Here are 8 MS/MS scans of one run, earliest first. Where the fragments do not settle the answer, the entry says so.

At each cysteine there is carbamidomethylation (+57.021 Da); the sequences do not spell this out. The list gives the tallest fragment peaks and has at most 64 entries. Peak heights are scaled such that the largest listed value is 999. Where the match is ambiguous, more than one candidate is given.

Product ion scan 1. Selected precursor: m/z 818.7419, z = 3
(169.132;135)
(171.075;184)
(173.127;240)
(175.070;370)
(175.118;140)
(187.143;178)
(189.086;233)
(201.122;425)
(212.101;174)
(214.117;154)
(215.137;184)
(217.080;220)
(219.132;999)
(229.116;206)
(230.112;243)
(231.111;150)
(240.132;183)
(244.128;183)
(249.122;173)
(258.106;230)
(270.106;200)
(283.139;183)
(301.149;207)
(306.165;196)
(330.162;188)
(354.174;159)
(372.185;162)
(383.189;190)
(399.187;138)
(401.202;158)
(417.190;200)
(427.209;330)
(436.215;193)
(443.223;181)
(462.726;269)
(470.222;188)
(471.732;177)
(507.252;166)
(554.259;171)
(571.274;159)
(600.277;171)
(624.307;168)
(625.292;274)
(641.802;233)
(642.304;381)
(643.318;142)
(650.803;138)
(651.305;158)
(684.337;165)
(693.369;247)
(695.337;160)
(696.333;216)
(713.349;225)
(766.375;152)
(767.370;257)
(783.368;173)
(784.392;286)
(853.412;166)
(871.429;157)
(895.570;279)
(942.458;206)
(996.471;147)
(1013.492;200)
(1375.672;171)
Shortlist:
1) QKDQAAAASAAADTISTLDAFTSSL: 90%
Precursor error: +4.8 ppm
Intensity explained: 80%
Assigned peaks:
(169.132;135) (unassigned)
(171.075;184) (internal-ST-H2O)
(173.127;240) (unassigned)
(175.070;370) (internal-SS)
(175.118;140) (unassigned)
(187.143;178) (internal-TI-CO)
(189.086;233) (internal-ST)
(201.122;425) (y2-H2O)
(212.101;174) (internal-AAS-H2O)
(214.117;154) (internal-AAA)
(215.137;184) (internal-TI)
(217.080;220) (internal-DT)
(219.132;999) (y2)
(229.116;206) (internal-LD)
(230.112;243) (internal-AAS)
(231.111;150) (internal-FT-H2O)
(240.132;183) (b2-NH3)
(244.128;183) (internal-KD)
(249.122;173) (internal-FT)
(258.106;230) (internal-AAD)
(270.106;200) (unassigned)
(283.139;183) (unassigned)
(301.149;207) (internal-AAAS)
(306.165;196) (y3)
(330.162;188) (internal-DTI)
(354.174;159) (b3-H2O)
(372.185;162) (b3)
(383.189;190) (unassigned)
(399.187;138) (unassigned)
(401.202;158) (internal-ADTI)
(417.190;200) (unassigned)
(427.209;330) (b9-H2O++)
(436.215;193) (b9++)
(443.223;181) (internal-KDQA)
(462.726;269) (b10-H2O++)
(470.222;188) (unassigned)
(471.732;177) (b10++)
(507.252;166) (b11++)
(554.259;171) (b5-NH3)
(571.274;159) (b5)
(600.277;171) (b13++)
(624.307;168) (b6-H2O)
(625.292;274) (b6-NH3)
(641.802;233) (b14-H2O++)
(642.304;381) (b14-NH3++)
(643.318;142) (unassigned)
(650.803;138) (b14++)
(651.305;158) (b14++ M+1)
(684.337;165) (unassigned)
(693.369;247) (unassigned)
(695.337;160) (b7-H2O)
(696.333;216) (b7-NH3)
(713.349;225) (b7)
(766.375;152) (b8-H2O)
(767.370;257) (b8-NH3)
(783.368;173) (unassigned)
(784.392;286) (b8)
(853.412;166) (b9-H2O)
(871.429;157) (b9)
(895.570;279) (unassigned)
(942.458;206) (b10)
(996.471;147) (b11-NH3)
(1013.492;200) (b11)
(1375.672;171) (unassigned)

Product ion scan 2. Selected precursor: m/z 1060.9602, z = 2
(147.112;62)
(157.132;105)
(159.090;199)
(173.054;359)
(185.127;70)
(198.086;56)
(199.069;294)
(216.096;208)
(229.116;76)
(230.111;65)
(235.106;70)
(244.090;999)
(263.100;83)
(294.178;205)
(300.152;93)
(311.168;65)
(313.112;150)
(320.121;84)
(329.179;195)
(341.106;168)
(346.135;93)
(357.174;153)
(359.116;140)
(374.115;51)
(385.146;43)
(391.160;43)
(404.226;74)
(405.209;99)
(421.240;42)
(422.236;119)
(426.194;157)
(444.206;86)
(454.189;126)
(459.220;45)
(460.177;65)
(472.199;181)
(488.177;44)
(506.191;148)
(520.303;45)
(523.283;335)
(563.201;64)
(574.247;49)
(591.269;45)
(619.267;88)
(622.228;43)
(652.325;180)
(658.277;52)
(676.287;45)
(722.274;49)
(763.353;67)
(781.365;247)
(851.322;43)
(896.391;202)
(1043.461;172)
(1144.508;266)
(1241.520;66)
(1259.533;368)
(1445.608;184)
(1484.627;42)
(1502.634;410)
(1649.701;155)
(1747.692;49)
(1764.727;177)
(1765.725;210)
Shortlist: no confident match

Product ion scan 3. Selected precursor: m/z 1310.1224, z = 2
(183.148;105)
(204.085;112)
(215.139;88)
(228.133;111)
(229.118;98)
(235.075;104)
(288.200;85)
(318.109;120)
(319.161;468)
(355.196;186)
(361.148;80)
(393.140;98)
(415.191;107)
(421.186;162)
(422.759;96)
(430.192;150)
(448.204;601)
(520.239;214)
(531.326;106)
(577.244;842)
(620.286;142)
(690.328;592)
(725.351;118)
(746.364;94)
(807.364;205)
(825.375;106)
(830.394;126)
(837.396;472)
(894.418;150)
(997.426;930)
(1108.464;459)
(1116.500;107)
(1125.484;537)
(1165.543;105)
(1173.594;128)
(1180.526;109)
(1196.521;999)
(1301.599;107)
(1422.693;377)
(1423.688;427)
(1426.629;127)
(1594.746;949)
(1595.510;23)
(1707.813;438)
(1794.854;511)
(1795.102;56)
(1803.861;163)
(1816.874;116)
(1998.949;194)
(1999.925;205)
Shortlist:
1) ALTSM[+15.9949]TGFSLGDILAQCFIEEGDK: 99%
Precursor error: +2.2 ppm
Intensity explained: 79%
Assigned peaks:
(183.148;105) (unassigned)
(204.085;112) (unassigned)
(215.139;88) (internal-LT)
(228.133;111) (unassigned)
(229.118;98) (internal-DI)
(235.075;104) (internal-SM[+15.9949])
(288.200;85) (unassigned)
(318.109;120) (unassigned)
(319.161;468) (y3)
(355.196;186) (b4-H2O)
(361.148;80) (unassigned)
(393.140;98) (internal-SM[+15.9949]TG)
(415.191;107) (unassigned)
(421.186;162) (internal-CFI)
(422.759;96) (unassigned)
(430.192;150) (y4-H2O)
(448.204;601) (y4)
(520.239;214) (b5)
(531.326;106) (unassigned)
(577.244;842) (y5)
(620.286;142) (unassigned)
(690.328;592) (y6)
(725.351;118) (unassigned)
(746.364;94) (unassigned)
(807.364;205) (b8-H2O)
(825.375;106) (b8)
(830.394;126) (unassigned)
(837.396;472) (y7)
(894.418;150) (unassigned)
(997.426;930) (y8)
(1108.464;459) (y9-NH3)
(1116.500;107) (unassigned)
(1125.484;537) (y9)
(1165.543;105) (unassigned)
(1173.594;128) (unassigned)
(1180.526;109) (unassigned)
(1196.521;999) (y10)
(1301.599;107) (prec-NH3++)
(1422.693;377) (y12)
(1423.688;427) (b14)
(1426.629;127) (unassigned)
(1594.746;949) (y14)
(1595.510;23) (unassigned)
(1707.813;438) (y15)
(1794.854;511) (y16)
(1795.102;56) (unassigned)
(1803.861;163) (unassigned)
(1816.874;116) (unassigned)
(1998.949;194) (y18)
(1999.925;205) (unassigned)

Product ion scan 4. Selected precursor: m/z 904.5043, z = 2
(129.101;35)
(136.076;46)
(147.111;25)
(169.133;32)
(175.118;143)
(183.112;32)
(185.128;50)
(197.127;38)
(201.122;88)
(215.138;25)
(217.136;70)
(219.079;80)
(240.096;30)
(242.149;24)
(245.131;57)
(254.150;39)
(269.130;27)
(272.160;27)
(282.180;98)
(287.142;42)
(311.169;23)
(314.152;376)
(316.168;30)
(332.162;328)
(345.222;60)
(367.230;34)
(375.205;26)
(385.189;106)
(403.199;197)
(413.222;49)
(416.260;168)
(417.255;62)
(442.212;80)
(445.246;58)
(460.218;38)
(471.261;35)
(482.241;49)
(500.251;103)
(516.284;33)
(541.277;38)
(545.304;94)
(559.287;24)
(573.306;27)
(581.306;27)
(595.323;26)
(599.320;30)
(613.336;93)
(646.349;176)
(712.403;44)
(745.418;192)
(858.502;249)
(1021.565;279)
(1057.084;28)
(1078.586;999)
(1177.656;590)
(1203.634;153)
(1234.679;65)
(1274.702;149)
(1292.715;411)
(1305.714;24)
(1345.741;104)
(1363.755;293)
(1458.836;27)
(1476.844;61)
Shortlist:
1) ISM[+15.9949]LAVVGYLVTEAGIR: 99%
Precursor error: +1.5 ppm
Intensity explained: 52%
Assigned peaks:
(129.101;35) (unassigned)
(136.076;46) (imm. Y)
(147.111;25) (unassigned)
(169.133;32) (unassigned)
(175.118;143) (y1)
(183.112;32) (b2-H2O)
(185.128;50) (internal-LA)
(197.127;38) (unassigned)
(201.122;88) (b2)
(215.138;25) (unassigned)
(217.136;70) (unassigned)
(219.079;80) (unassigned)
(240.096;30) (unassigned)
(242.149;24) (internal-AGI)
(245.131;57) (unassigned)
(254.150;39) (unassigned)
(269.130;27) (unassigned)
(272.160;27) (unassigned)
(282.180;98) (unassigned)
(287.142;42) (unassigned)
(311.169;23) (unassigned)
(314.152;376) (unassigned)
(316.168;30) (unassigned)
(332.162;328) (internal-M[+15.9949]LA)
(345.222;60) (y3)
(367.230;34) (unassigned)
(375.205;26) (unassigned)
(385.189;106) (unassigned)
(403.199;197) (unassigned)
(413.222;49) (unassigned)
(416.260;168) (y4)
(417.255;62) (unassigned)
(442.212;80) (unassigned)
(445.246;58) (unassigned)
(460.218;38) (unassigned)
(471.261;35) (unassigned)
(482.241;49) (unassigned)
(500.251;103) (unassigned)
(516.284;33) (unassigned)
(541.277;38) (unassigned)
(545.304;94) (y5)
(559.287;24) (unassigned)
(573.306;27) (unassigned)
(581.306;27) (unassigned)
(595.323;26) (unassigned)
(599.320;30) (unassigned)
(613.336;93) (b6-H2O)
(646.349;176) (y6)
(712.403;44) (b7-H2O)
(745.418;192) (y7)
(858.502;249) (y8)
(1021.565;279) (y9)
(1057.084;28) (unassigned)
(1078.586;999) (y10)
(1177.656;590) (y11)
(1203.634;153) (unassigned)
(1234.679;65) (unassigned)
(1274.702;149) (unassigned)
(1292.715;411) (unassigned)
(1305.714;24) (unassigned)
(1345.741;104) (unassigned)
(1363.755;293) (unassigned)
(1458.836;27) (unassigned)
(1476.844;61) (unassigned)

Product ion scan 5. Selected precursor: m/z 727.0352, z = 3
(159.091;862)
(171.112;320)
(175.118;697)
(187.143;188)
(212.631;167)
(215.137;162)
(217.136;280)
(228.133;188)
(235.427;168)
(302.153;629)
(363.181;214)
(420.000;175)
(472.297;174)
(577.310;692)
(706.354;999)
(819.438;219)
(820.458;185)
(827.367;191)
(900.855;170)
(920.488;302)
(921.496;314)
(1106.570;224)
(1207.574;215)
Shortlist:
1) AVMITNDNITWTIETLMGR: 99%
Precursor error: +1.1 ppm
Intensity explained: 78%
Assigned peaks:
(159.091;862) (imm. W)
(171.112;320) (b2)
(175.118;697) (y1)
(187.143;188) (internal-IT-CO)
(212.631;167) (unassigned)
(215.137;162) (internal-IT)
(217.136;280) (unassigned)
(228.133;188) (internal-NI)
(235.427;168) (unassigned)
(302.153;629) (b3)
(363.181;214) (y3)
(420.000;175) (unassigned)
(472.297;174) (unassigned)
(577.310;692) (y5)
(706.354;999) (y6)
(819.438;219) (y7)
(820.458;185) (unassigned)
(827.367;191) (unassigned)
(900.855;170) (unassigned)
(920.488;302) (y8)
(921.496;314) (y8 M+1)
(1106.570;224) (y9)
(1207.574;215) (unassigned)

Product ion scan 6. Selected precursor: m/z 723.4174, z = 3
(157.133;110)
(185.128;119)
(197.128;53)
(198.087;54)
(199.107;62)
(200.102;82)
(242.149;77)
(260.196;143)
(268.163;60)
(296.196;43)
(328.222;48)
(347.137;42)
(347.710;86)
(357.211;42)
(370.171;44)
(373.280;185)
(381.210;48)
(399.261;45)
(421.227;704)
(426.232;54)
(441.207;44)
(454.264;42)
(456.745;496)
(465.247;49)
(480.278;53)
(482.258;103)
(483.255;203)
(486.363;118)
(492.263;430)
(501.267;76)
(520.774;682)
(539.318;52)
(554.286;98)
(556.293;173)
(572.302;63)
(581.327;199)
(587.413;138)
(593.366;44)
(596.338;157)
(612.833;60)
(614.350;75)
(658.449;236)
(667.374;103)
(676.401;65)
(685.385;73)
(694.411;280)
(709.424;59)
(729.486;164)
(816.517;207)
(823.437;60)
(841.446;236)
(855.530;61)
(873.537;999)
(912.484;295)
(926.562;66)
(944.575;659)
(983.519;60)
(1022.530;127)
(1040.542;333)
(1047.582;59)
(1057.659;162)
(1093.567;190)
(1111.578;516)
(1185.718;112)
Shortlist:
1) TPSPVVLM[+15.9949]AAGALAGSAATLLLK: 75%
2) PTSPVVLM[+15.9949]AAGALAGSAATLLLK: 20%
The order of two neighbouring residues is in doubt.
Assigned peaks (top candidate):
(157.133;110) (internal-AL-CO)
(185.128;119) (internal-AL)
(197.128;53) (internal-PV)
(198.087;54) (unassigned)
(199.107;62) (b2)
(200.102;82) (internal-AAG)
(242.149;77) (internal-GAL)
(260.196;143) (y2)
(268.163;60) (unassigned)
(296.196;43) (internal-PVV)
(328.222;48) (internal-TLL)
(347.137;42) (internal-M[+15.9949]AAG)
(347.710;86) (unassigned)
(357.211;42) (internal-AATL)
(370.171;44) (unassigned)
(373.280;185) (y3)
(381.210;48) (internal-PSPV)
(399.261;45) (internal-ATLL)
(421.227;704) (unassigned)
(426.232;54) (unassigned)
(441.207;44) (unassigned)
(454.264;42) (a5)
(456.745;496) (unassigned)
(465.247;49) (unassigned)
(480.278;53) (internal-PSPVV)
(482.258;103) (b5)
(483.255;203) (unassigned)
(486.363;118) (y4)
(492.263;430) (unassigned)
(501.267;76) (unassigned)
(520.774;682) (unassigned)
(539.318;52) (unassigned)
(554.286;98) (unassigned)
(556.293;173) (unassigned)
(572.302;63) (unassigned)
(581.327;199) (b6)
(587.413;138) (y5)
(593.366;44) (y13++)
(596.338;157) (unassigned)
(612.833;60) (unassigned)
(614.350;75) (unassigned)
(658.449;236) (y6)
(667.374;103) (unassigned)
(676.401;65) (b7-H2O)
(685.385;73) (unassigned)
(694.411;280) (b7)
(709.424;59) (unassigned)
(729.486;164) (y7)
(816.517;207) (y8)
(823.437;60) (b8-H2O)
(841.446;236) (b8)
(855.530;61) (y9-H2O)
(873.537;999) (y9)
(912.484;295) (b9)
(926.562;66) (y10-H2O)
(944.575;659) (y10)
(983.519;60) (b10)
(1022.530;127) (b11-H2O)
(1040.542;333) (b11)
(1047.582;59) (b12-CH4SO)
(1057.659;162) (y11)
(1093.567;190) (b12-H2O)
(1111.578;516) (b12)
(1185.718;112) (y13)

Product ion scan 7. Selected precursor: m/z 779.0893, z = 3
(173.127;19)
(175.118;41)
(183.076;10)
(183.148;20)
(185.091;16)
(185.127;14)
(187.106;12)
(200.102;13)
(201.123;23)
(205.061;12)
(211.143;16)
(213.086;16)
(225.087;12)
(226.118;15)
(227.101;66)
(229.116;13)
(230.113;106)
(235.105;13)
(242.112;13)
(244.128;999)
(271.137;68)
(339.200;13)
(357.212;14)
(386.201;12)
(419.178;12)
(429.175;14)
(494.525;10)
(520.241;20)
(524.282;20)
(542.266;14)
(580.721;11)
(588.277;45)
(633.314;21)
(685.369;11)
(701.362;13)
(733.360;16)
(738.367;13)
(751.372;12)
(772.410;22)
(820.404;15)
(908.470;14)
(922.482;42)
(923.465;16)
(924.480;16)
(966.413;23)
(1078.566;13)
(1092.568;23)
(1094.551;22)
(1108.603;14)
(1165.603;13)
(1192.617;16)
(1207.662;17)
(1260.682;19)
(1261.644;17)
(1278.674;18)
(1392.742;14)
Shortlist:
1) AAQM[+15.9949]GILALMVHEQLGVSLLPQ: 90%
Precursor error: +0.9 ppm
Intensity explained: 67%
Assigned peaks:
(173.127;19) (internal-SL-CO)
(175.118;41) (unassigned)
(183.076;10) (unassigned)
(183.148;20) (internal-LP-CO)
(185.091;16) (unassigned)
(185.127;14) (internal-LA)
(187.106;12) (internal-VS)
(200.102;13) (internal-AQ)
(201.123;23) (internal-SL)
(205.061;12) (internal-M[+15.9949]G)
(211.143;16) (internal-LP)
(213.086;16) (unassigned)
(225.087;12) (unassigned)
(226.118;15) (y2-H2O)
(227.101;66) (y2-NH3)
(229.116;13) (unassigned)
(230.113;106) (unassigned)
(235.105;13) (unassigned)
(242.112;13) (unassigned)
(244.128;999) (y2)
(271.137;68) (b3)
(339.200;13) (y3-H2O)
(357.212;14) (y3)
(386.201;12) (unassigned)
(419.178;12) (unassigned)
(429.175;14) (unassigned)
(494.525;10) (unassigned)
(520.241;20) (unassigned)
(524.282;20) (b6-CH4SO)
(542.266;14) (unassigned)
(580.721;11) (unassigned)
(588.277;45) (b6)
(633.314;21) (unassigned)
(685.369;11) (unassigned)
(701.362;13) (b7)
(733.360;16) (unassigned)
(738.367;13) (unassigned)
(751.372;12) (unassigned)
(772.410;22) (b8)
(820.404;15) (unassigned)
(908.470;14) (unassigned)
(922.482;42) (unassigned)
(923.465;16) (unassigned)
(924.480;16) (b18-H2O++)
(966.413;23) (unassigned)
(1078.566;13) (unassigned)
(1092.568;23) (unassigned)
(1094.551;22) (unassigned)
(1108.603;14) (unassigned)
(1165.603;13) (unassigned)
(1192.617;16) (unassigned)
(1207.662;17) (unassigned)
(1260.682;19) (unassigned)
(1261.644;17) (unassigned)
(1278.674;18) (unassigned)
(1392.742;14) (unassigned)

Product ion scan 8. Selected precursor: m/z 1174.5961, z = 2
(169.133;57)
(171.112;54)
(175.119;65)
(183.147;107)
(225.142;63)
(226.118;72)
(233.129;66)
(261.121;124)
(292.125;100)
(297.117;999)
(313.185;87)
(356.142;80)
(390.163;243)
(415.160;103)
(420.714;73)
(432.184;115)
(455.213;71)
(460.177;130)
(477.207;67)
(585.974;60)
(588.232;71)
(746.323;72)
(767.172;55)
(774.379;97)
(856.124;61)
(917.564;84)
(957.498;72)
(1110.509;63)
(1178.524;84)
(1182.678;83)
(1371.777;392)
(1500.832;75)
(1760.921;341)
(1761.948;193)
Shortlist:
1) [-17.0265]-QGQYQPYEPEEVVAALFIGVK: 90%
Precursor error: +1.7 ppm
Intensity explained: 66%
Assigned peaks:
(169.133;57) (unassigned)
(171.112;54) (internal-VA)
(175.119;65) (unassigned)
(183.147;107) (unassigned)
(225.142;63) (unassigned)
(226.118;72) (internal-QP)
(233.129;66) (unassigned)
(261.121;124) (internal-PY)
(292.125;100) (internal-QY)
(297.117;999) (b3)
(313.185;87) (unassigned)
(356.142;80) (internal-EPE)
(390.163;243) (internal-PYE)
(415.160;103) (unassigned)
(420.714;73) (unassigned)
(432.184;115) (a4)
(455.213;71) (unassigned)
(460.177;130) (b4)
(477.207;67) (internal-GQYQ)
(585.974;60) (unassigned)
(588.232;71) (b5)
(746.323;72) (unassigned)
(767.172;55) (unassigned)
(774.379;97) (unassigned)
(856.124;61) (unassigned)
(917.564;84) (y9)
(957.498;72) (unassigned)
(1110.509;63) (unassigned)
(1178.524;84) (unassigned)
(1182.678;83) (unassigned)
(1371.777;392) (y13)
(1500.832;75) (y14)
(1760.921;341) (y16)
(1761.948;193) (unassigned)

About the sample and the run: The origin of the sample is Phaeodactylum tricornutum. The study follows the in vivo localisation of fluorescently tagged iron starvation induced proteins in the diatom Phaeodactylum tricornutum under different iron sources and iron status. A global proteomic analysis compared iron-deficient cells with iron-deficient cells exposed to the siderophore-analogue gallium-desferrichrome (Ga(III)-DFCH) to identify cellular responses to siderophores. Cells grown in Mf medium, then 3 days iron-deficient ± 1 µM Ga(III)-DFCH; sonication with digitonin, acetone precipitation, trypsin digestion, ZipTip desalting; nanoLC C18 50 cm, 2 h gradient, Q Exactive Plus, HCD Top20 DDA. The sample: material: cells. The protein sample was treated with trypsin for digestion. The measurements were made on Q Exactive Plus.